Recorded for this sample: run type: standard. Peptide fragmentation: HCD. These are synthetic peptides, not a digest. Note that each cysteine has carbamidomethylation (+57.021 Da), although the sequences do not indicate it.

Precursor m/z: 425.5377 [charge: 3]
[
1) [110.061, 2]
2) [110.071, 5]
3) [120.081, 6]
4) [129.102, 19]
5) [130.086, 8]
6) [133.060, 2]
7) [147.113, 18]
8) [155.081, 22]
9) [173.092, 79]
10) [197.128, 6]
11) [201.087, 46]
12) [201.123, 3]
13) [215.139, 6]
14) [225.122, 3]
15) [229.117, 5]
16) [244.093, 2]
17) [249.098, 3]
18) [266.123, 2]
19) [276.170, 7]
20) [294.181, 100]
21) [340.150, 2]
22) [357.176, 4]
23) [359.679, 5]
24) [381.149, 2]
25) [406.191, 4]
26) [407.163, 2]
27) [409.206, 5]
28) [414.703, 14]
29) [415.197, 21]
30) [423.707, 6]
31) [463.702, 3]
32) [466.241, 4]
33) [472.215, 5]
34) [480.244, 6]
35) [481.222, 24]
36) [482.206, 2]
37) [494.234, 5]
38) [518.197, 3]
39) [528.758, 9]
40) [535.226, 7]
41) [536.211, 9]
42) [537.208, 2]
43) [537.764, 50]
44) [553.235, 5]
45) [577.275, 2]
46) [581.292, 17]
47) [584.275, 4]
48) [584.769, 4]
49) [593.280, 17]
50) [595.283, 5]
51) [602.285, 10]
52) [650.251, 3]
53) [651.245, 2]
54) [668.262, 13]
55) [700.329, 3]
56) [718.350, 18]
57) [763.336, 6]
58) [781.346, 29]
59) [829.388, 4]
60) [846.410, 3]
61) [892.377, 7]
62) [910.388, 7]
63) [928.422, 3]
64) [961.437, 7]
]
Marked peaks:
y1	147.113
y2	294.181
y3	409.206
y4	480.244
y5	581.292
y6	718.350
y6^2	359.679
y7	846.410
y7^2	423.707
y8	961.437
y8^2	481.222
y9^2	537.764
y10^2	602.285
b2	201.087
y1-18	129.102
y1-17	130.086
y2-18	276.170
y7-17	829.388
y7-18^2	414.703
y7-17^2	415.197
y8-18^2	472.215
y9-18^2	528.758
y10-18^2	593.280
b9-18^2	482.206
a2	173.092
LD-28 internal	201.123
LD internal	229.117
DQ internal	244.093
QH internal	266.123
LDQ internal	357.176
DQH internal	381.149
LDQH internal	494.234
imm H	110.071
imm F	120.081
Interpretation: AELDQHTADFK
Confidence: confident, 99%
Other possibilities: none in contention
Modified residues: none
Molecular formula: C55H83N15O20
Error: -2.0 ppm
Bonds covered: 10 of 10
Measured neutral mass: 1273.591 Da
Stretches of unproven order: none